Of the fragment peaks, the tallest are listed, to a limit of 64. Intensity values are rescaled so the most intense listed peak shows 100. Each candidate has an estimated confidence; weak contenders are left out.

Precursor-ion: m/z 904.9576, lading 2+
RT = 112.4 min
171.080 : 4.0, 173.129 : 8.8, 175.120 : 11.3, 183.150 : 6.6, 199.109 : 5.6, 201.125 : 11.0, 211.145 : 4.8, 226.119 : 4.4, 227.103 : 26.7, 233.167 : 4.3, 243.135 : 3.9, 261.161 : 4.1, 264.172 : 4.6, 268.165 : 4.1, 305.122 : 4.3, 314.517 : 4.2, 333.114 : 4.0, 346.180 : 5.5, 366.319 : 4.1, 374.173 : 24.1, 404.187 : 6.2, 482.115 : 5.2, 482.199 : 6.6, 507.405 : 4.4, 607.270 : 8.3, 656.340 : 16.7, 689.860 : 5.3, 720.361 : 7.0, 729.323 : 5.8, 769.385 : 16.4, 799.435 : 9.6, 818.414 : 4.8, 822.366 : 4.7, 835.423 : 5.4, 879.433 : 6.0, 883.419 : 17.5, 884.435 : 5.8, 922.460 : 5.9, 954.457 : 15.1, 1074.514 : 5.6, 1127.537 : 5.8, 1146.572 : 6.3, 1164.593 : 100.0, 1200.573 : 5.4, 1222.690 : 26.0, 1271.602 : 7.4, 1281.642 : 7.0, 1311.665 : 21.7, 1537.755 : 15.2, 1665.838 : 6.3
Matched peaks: y1 at 175.120, y5 at 607.270, y6 at 720.361, y7 at 883.419, y8 at 954.457, y10 at 1164.593, y11 at 1311.665, y11(2+) at 656.340, y13 at 1537.755, y13(2+) at 769.385, b2 at 201.125, a2 at 173.129, PL-CO internal at 183.150, PE-CO internal at 199.109, PL internal at 211.145, PE internal at 227.103, PEF internal at 374.173
Hits:
#1 SLAPEFPLAYLTSEDR: firm, 99%
Modifications: none | Elemental formula: C82H125N19O27 | Calculated monoisotopic mass: 1807.8992 Da | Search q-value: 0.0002 | Precursor neutral mass: 1807.901 Da | Residues whose order the peaks leave open: S1-L2, P4-E5, P7-L8, T12-D15

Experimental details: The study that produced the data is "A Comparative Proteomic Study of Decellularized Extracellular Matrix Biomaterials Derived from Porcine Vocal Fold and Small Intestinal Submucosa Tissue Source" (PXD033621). The origin of the sample is Sus scrofa. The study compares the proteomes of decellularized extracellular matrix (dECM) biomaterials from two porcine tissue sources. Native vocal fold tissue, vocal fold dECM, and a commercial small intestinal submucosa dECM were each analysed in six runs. Proteolysis was carried out with trypsin. Run on Orbitrap Fusion.